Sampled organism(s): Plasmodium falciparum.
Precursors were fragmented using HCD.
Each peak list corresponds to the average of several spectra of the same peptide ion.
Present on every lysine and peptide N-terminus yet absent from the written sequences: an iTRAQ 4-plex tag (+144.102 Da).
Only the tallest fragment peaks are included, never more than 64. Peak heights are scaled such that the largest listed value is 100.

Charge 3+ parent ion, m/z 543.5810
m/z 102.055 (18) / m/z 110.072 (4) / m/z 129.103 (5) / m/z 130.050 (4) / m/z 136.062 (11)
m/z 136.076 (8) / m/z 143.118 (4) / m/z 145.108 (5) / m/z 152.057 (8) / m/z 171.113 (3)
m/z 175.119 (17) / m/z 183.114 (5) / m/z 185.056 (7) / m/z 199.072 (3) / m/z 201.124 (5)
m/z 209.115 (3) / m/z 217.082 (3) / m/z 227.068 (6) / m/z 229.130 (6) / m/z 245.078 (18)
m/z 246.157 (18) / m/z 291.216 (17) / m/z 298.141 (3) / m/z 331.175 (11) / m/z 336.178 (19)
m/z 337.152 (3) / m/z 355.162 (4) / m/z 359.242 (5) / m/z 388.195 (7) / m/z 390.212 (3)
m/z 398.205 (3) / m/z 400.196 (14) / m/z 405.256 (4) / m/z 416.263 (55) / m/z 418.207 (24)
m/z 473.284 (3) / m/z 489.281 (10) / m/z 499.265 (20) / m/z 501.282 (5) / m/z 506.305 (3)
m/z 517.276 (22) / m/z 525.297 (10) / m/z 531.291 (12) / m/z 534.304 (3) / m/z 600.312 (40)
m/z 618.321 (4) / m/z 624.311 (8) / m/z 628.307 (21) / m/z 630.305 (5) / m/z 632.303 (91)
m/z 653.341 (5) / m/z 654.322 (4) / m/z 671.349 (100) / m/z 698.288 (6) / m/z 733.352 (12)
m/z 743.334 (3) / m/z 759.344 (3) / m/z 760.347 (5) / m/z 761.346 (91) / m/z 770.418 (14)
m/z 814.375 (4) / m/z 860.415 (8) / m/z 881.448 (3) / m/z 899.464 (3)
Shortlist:
* GESVDEVAS(ph)DGIAR: confident
Modified residues: phosphorylation on S9; Elemental formula: C60[13C]3H106N18[15N]O29P; Theoretical neutral mass: 1627.7212 Da; Explained intensity: 78%; Order taken from the database: G1-E2
What each peak is:
671.349  y7-H3PO4
632.303  b5
761.346  b6
416.263  y4
600.312  y6-H3PO4
418.207  b3
517.276  b4
499.265  b4-H2O
336.178  y7-H3PO4++
102.055  E immonium
246.157  y2
245.078  DE internal
175.119  y1
400.196  b3-H2O
770.418  y8-H3PO4
531.291  y5
733.352  a6
331.175  b2
489.281  a4
860.415  b7
698.288  y6
229.130  y2-NH3
227.068  DE-H2O internal
359.242  y3
145.108  intact tag
143.118  VA-CO internal
171.113  VA internal
899.464  y9-H3PO4
390.212  a3
199.072  ES-H2O internal
217.082  ES internal
743.334  b6-H2O